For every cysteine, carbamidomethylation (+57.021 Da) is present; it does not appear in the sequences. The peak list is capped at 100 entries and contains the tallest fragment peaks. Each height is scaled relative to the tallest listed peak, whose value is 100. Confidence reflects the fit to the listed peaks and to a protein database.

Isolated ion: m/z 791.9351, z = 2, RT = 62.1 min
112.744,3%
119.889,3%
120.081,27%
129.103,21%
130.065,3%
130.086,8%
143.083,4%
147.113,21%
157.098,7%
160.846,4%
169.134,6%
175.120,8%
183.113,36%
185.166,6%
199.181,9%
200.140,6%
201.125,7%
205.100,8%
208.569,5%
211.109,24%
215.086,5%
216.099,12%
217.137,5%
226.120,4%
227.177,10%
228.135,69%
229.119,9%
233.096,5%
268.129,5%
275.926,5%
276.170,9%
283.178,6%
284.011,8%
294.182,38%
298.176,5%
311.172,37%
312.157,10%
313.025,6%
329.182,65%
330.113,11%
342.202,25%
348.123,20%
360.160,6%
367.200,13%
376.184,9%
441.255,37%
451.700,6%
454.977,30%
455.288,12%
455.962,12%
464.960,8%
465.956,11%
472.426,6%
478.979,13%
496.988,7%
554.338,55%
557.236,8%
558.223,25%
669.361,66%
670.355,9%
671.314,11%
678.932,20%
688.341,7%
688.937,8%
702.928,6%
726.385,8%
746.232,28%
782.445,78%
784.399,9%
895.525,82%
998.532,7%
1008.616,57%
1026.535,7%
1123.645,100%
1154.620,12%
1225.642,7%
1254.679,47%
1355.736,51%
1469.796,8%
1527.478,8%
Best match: LNTMDLLLDLFFK [0.99]
Chemical formula: C75H119N15O20S
Calculated monoisotopic mass: 1581.8477 Da
Bond coverage: 12 of 12
Protein: Serine/threonine-protein phosphatase 6 regulatory subunit 2 (PPP6R2, O75170)
Position in protein: 368-380
Fragment annotation: 120.08 is Imm-F; 129.10 is y1-H2O; 130.09 is y1-NH3; 147.11 is y1; 199.18 is LL-CO internal; 200.14 is a2; 201.13 is DL-CO internal; 205.10 is TM-CO internal; 211.11 is b2-NH3; 215.09 is TM-H2O internal; 216.10 is NT internal; 227.18 is LL internal; 228.14 is b2; 229.12 is DL internal; 233.10 is TM internal; 276.17 is y2-H2O; 294.18 is y2; 311.17 is b3-H2O; 312.16 is b3-NH3; 329.18 is b3; 330.11 is TMD-H2O internal; 342.20 is DLL internal; 348.12 is TMD internal; 360.16 is MDL internal; 441.26 is y3; 455.29 is DLLL internal; 554.34 is y4; 557.24 is b5-H2O; 558.22 is b5-NH3; 669.36 is y5; 671.31 is b6-NH3; 688.34 is b6; 726.39 is y12-H2O++; 782.45 is y6; 784.40 is b7-NH3; 895.53 is y7; 1008.62 is y8; 1123.65 is y9; 1254.68 is y10; 1355.74 is y11; 1469.80 is y12

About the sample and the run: Origin (species): Homo sapiens. Proteolytic enzyme: trypsin. Spectra were acquired by HCD fragmentation.